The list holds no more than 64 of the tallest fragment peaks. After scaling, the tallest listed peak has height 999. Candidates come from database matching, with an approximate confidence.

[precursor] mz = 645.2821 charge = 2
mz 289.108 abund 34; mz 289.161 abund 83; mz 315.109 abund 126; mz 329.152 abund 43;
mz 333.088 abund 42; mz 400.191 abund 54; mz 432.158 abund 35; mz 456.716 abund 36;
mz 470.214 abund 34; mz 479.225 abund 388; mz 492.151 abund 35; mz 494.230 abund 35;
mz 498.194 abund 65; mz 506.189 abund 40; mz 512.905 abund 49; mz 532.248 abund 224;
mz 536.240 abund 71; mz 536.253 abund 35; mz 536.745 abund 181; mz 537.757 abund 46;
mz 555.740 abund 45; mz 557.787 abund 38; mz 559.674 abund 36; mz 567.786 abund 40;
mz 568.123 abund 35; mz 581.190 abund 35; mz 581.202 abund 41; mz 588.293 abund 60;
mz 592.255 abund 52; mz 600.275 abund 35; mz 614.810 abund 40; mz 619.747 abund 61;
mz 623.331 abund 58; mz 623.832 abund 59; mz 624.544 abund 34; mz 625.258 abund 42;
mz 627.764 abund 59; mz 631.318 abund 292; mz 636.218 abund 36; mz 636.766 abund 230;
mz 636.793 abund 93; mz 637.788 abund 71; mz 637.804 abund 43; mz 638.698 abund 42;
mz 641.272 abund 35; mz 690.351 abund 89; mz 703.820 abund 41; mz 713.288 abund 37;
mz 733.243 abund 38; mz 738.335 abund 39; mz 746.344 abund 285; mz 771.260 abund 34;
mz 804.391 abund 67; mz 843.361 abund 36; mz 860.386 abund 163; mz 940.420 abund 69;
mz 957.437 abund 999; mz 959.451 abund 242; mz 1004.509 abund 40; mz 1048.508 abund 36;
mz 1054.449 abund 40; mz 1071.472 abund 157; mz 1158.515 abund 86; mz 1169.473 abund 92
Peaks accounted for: 289.16 [y2 +NR]; 532.25 [y4 +NE]; 631.32 [y5 +V]; 746.34 [y6 +D]; 860.39 [y7 +N]; 957.44 [y8 +P]; 479.23 [y8 2+]; 1071.47 [y9 +N]; 536.24 [y9 2+]; 400.19 [y3-H2O]; 843.36 [y7-NH3]; 940.42 [y8-NH3]; 470.21 [y8-H2O 2+]; 1054.45 [y9-NH3]; 315.11 [b3-H2O]; 636.77 [p-NH3 2+]
ID: M(+15.99)ANPNDVNENR
Match confidence: 99%
PTMs: oxidation on M1
Formula: C49H80N18O21S
Theoretical neutral mass: 1288.5466 Da
Precursor mass error: +2.4 ppm
Explained intensity: 56%
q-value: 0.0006
Neutral mass: 1288.550 Da
Residues the ladder does not order: M1-A2, N8-E9, N10-R11

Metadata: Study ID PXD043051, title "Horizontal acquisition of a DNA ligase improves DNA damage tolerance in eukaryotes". Sample organism: Adineta vaga. Recorded for this sample: material: whole animal soluble protein extract. Digestion: trypsin. Instrument = timsTOF Pro.